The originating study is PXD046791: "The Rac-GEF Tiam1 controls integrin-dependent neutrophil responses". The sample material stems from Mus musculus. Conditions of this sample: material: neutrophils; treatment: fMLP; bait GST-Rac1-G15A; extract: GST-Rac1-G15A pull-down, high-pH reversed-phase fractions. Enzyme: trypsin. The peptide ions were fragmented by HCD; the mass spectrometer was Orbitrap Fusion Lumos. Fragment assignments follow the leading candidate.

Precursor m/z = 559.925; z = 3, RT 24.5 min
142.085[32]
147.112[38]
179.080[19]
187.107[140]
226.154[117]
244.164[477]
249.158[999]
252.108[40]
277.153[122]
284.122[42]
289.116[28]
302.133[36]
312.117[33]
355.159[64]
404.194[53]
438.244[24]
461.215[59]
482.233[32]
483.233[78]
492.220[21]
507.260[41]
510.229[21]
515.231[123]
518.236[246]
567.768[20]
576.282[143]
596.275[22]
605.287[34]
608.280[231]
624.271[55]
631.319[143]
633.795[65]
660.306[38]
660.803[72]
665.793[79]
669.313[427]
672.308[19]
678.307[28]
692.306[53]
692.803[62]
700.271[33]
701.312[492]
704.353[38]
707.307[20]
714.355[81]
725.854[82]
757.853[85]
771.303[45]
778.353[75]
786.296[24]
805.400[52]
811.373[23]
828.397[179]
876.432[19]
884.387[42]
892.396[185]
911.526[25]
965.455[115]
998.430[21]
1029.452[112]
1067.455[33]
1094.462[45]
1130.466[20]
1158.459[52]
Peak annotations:
147.112 → y1
226.154 → y2-H2O
244.164 → y2
249.158 → a2
252.108 → int. HN
277.153 → b2
302.133 → int. DK[Carboxymethyl]
404.194 → y3
461.215 → y4
483.233 → y9-CH4SO(2+)
510.229 → int. ADK[Carboxymethyl]H
515.231 → y9(2+)
518.236 → y5
576.282 → y10-CH4SO(2+)
608.280 → y10(2+)
631.319 → y6
633.795 → y11-CH4SO(2+)
665.793 → y11(2+)
669.313 → y12-CH4SO(2+)
692.306 → y12-H2O(2+)
692.803 → y12-NH3(2+)
701.312 → y12(2+)
714.355 → y7-CH4SO
725.854 → y13-CH4SO(2+)
757.853 → y13(2+)
778.353 → y7
828.397 → y8-CH4SO
892.396 → y8
965.455 → y9-CH4SO
1029.452 → y9
Best hit: YIADK[Carboxymethyl]HNM[Oxidation]LGGC[Carbamidomethyl]PK
Match probability: 0.75
Neutral mass: 1676.753 Da